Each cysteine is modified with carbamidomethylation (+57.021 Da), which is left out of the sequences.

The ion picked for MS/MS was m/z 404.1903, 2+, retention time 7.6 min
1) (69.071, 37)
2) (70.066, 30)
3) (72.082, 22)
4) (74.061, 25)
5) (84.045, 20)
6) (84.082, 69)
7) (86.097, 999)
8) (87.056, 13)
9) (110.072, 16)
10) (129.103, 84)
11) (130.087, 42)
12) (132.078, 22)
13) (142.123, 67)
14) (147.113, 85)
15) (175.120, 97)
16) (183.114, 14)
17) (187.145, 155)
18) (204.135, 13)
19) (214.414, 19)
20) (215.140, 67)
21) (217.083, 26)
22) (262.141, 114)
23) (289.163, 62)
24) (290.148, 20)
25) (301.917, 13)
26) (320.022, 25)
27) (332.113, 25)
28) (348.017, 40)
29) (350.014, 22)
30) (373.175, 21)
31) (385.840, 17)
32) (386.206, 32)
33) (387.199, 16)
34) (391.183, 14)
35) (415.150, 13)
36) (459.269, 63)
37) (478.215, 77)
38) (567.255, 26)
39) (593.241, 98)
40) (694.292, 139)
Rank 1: ITDSEDK (99%)
Formula: C32H54N8O16; Precursor error: +0.3 ppm; Species: Homo sapiens; Observed mass: 806.366 Da
Fragment ions:
y1: 147.113
y2: 262.141
y3: 391.183
y4: 478.215
y5: 593.241
y6: 694.292
b2: 215.140
y1-H2O: 129.103
y1-NH3: 130.087
y3-H2O: 373.175
a2: 187.145
internal TD: 217.083
Imm-T: 74.061
Imm-E-H2O: 84.045
Imm-K-NH3: 84.082
Imm-L/I: 86.097

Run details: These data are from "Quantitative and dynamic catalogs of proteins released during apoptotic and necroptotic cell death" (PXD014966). The sample analysed here came from Homo sapiens. Recorded for this sample: time: 1 h; method: label-free. Protease used: trypsin. Which fragmentation method? HCD.